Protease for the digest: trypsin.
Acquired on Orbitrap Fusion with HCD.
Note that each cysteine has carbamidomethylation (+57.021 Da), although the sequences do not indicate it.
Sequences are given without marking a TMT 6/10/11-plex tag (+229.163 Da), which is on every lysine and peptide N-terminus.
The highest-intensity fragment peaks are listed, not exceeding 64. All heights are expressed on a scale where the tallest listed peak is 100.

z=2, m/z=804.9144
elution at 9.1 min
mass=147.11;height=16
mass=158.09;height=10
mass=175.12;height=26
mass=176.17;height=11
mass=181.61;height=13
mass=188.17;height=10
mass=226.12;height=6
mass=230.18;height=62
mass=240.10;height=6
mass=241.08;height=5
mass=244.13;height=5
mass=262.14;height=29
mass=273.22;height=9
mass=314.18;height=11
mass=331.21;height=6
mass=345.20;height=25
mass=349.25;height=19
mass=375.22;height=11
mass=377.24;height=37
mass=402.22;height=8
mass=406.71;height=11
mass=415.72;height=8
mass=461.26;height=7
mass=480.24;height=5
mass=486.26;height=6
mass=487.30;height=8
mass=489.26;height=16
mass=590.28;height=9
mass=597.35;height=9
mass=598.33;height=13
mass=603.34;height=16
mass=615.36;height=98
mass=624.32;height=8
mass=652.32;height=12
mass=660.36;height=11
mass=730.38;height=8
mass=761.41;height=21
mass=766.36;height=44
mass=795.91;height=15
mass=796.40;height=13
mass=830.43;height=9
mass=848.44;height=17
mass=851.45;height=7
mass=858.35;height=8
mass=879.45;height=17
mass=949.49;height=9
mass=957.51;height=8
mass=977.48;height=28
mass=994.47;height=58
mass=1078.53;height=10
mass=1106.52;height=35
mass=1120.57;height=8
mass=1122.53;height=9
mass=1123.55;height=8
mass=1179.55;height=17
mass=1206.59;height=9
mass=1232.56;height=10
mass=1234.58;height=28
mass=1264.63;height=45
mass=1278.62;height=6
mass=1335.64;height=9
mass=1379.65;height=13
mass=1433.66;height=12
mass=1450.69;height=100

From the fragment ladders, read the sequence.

The precursor, m/z 804.9144 with charge state 2+, has neutral mass 1607.814 Da.

Reading from the C-terminal end, the y series starts at water plus a proton (19.018):
y1 175.12: +156.10 = R
y? 331.21: +156.09 = a gap, perhaps R, or G + V
y? 487.30: +156.09 = a gap, perhaps R, or G + V
y? 615.36: +128.06 = Q
y? 730.38: +115.02 = D
y? 957.51: +227.13 = a gap, perhaps A + R, or L/I + N, or Q + V
y? 1120.57: +163.06 = Y
y? 1264.63: +144.06 = a gap, perhaps G + S
What remains between the final y ion and the whole peptide (MH+)? 344.19 = D with the terminal +229.16

b series, N-terminal end first, starting from the mass of a proton (1.007):
b1 345.20: +344.19 = D with the terminal +229.16
b2 402.22: +57.02 = G
b3 489.26: +87.04 = S
b4 652.32: +163.06 = Y
b5 766.36: +114.04 = N
b6 879.45: +113.09 = L/I
b7 994.47: +115.02 = D
b8 1122.53: +128.06 = Q
b9 1179.55: +57.02 = G
b10 1278.62: +99.07 = V
b11 1335.64: +57.02 = G
Taking water and the last b ion from MH+ leaves 255.17 = a gap, perhaps R + V

b 1335.64 plus y 175.12 differs from the neutral mass plus two protons by 99.07 = V

Calculated mass 1607.811 Da; matched peptide DGSYNIDQGVGVR. Caveat: nothing in these steps tells L from I.

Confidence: firm, 99%
Fragment assignments: y1 at 175.12 | y3 at 331.21 | y5 at 487.30 | y6 at 615.36 | y7 at 730.38 | y9 at 957.51 | y10 at 1120.57 | y12 at 1264.63 | b1 at 345.20 | b2 at 402.22 | b3 at 489.26 | b4 at 652.32 | b5 at 766.36 | b6 at 879.45 | b7 at 994.47 | b8 at 1122.53 | b9 at 1179.55 | b10 at 1278.62 | b11 at 1335.64 | y1-NH3 at 158.09 | y3-NH3 at 314.18 | y6-NH3 at 598.33 | a3 at 461.26 | a4 at 624.32 | a6 at 851.45 | parent-H2O++ at 795.91 | parent-NH3++ at 796.40